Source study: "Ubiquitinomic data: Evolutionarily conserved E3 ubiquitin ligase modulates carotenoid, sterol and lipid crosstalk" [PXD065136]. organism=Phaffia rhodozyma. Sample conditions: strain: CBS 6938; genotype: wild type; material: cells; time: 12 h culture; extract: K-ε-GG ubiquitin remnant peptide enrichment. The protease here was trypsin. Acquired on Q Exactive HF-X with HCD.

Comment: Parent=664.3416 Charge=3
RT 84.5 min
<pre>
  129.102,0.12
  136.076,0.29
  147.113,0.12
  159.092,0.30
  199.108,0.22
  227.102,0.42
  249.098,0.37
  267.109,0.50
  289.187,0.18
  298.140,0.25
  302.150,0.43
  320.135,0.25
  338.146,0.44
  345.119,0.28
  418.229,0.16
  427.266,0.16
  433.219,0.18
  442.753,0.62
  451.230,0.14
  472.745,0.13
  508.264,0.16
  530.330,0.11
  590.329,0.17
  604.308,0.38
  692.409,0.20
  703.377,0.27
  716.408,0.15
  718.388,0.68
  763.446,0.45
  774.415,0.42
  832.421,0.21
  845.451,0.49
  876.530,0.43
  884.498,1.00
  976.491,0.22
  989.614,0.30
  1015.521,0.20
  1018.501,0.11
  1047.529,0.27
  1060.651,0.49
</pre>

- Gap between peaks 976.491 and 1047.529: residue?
  Taking the difference yields 71.038, in agreement with alanine (A), residue mass 71.037.

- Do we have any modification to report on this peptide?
  Reportable modification: yes; a diglycine remnant of ubiquitin on K1.

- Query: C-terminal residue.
  Lysine, i.e. K.

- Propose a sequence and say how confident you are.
  1. K(+114.04)LAYQPEAMAAVWEAAK, probability 99%

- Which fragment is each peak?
  * 147.113 = y1+
* 289.187 = y3+
* 418.229 = y4+
* 604.308 = y5+
* 703.377 = y6+
* 774.415 = y7+
* 845.451 = y8+
* 976.491 = y9+
* 1047.529 = y10+
* 427.266 = b3+
* 590.329 = b4+
* 718.388 = b5+
* 472.745 = b7++
* 1015.521 = b8+
* 508.264 = b8++
* 129.102 = y1-H2O+
* 298.140 = internal-PEA
* 136.076 = imm. Y
* 159.092 = imm. W

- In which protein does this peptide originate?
  Serine-type endopeptidase (A0A0F7SPB2), residues 410 to 426.